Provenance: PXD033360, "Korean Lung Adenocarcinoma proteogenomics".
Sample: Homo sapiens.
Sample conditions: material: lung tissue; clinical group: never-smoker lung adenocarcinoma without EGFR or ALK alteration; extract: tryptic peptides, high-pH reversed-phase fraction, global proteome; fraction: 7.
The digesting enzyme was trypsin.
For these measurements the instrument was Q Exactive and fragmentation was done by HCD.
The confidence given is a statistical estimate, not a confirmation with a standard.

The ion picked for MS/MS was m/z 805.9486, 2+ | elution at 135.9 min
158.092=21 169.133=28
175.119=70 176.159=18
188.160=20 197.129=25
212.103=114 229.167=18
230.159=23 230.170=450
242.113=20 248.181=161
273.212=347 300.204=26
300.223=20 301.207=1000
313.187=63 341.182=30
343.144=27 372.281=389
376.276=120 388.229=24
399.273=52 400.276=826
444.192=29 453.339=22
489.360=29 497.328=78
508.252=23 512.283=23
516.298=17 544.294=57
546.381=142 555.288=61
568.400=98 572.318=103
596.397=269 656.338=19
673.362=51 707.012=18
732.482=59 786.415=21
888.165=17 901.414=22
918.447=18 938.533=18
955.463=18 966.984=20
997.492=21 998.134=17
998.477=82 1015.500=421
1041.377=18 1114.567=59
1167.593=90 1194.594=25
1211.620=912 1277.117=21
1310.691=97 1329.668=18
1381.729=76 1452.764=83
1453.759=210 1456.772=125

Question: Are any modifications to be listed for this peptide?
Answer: Yes, this peptide has a TMT 6/10/11-plex tag on the N-terminus.

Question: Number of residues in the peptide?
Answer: Its length is 14 residues.

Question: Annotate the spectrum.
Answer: y1 +R (175.119) | y4 +GVG (388.229) | y6 +PS (572.318) | y7 +T (673.362) | y9 +NM (918.447) | y10 +P (1015.500) | y10++ (508.252) | y11 +V (1114.567) | y12 +P (1211.620) | y13 +V (1310.691) | b1 +[TMT6plex]-A (301.207) | b2 +V (400.276) | b3 +P (497.328) | b4 +V (596.397) | b7 +PNM (938.533) | y1-NH3 (158.092) | y6-NH3 (555.288) | y7-NH3 (656.338) | y9-NH3 (901.414) | y10-H2O (997.492) | y10-NH3 (998.477) | y12-NH3 (1194.594) | a1 (273.212) | a2 (372.281) | a4 (568.400) | internal VP-CO (169.133) | internal VP (197.129) | internal PN (212.103) | internal PSG (242.113) | internal PSGV (341.182) | internal PNM (343.144) | internal PNMT (444.192) | intact tag (230.170)

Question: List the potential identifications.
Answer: [TMT6plex]-AVPVPNMTPSGVGR - high, 99%

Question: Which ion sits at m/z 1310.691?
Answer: m/z 1310.691 is identified as y13, representing the last 13 residues (VPVPNMTPSGVGR), charge 1+.

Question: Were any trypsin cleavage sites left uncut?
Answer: Missed cleavages: none.

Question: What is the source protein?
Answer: Pyridoxal-dependent decarboxylase domain-containing protein 1 (PDXDC1, Q6P996), residues 407 to 420.